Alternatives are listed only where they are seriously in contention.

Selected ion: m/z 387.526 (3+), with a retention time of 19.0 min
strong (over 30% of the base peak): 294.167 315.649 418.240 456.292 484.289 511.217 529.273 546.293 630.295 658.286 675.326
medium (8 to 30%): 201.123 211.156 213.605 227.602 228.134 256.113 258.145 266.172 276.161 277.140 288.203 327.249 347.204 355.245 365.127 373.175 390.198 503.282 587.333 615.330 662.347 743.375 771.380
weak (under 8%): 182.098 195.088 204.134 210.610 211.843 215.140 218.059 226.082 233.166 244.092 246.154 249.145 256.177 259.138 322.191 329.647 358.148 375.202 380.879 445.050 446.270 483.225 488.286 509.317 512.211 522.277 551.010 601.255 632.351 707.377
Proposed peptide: RHC[Carbamidomethyl]GFLNEK
Confidence: 0.99
Mods: carbamidomethylation on C3
Explained intensity: 33%
Protein's organism: Leishmania mexicana
Labelled peaks: y3 = 390.198, y4 = 503.282, y6 = 707.377, b2 = 294.167, b3++ = 227.602, b4 = 511.217, b4++ = 256.113, b5 = 658.286, b5++ = 329.647, y2-H2O = 258.145, y3-NH3 = 373.175, b2-NH3 = 277.140, a2 = 266.172, a4 = 483.225, a5 = 630.295, C[Carbamidomethyl]GF internal = 365.127, FLN internal = 375.202
Probably mixed in: RVVEMQAATR (3+), giving b2 = 256.177, y3 = 347.204, b3 = 355.245, y4 = 418.240, b4 = 484.289, b5 = 615.330

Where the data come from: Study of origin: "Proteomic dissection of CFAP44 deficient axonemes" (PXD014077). organism=Leishmania mexicana MHOM/GT/2001/U1103. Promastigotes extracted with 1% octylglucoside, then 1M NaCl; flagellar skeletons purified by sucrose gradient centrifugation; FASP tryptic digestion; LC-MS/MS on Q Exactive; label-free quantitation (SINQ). Sample details: strain: MHOM/GT/2001/U1103 Cas9 T7; material: flagellar skeletons (axonemes) of promastigotes; genotype: parental (Cas9 T7); extract: detergent- and salt-insoluble flagellar skeleton fraction. The protease here was trypsin. Mass spectrometer: Q Exactive. Fragmentation method: HCD.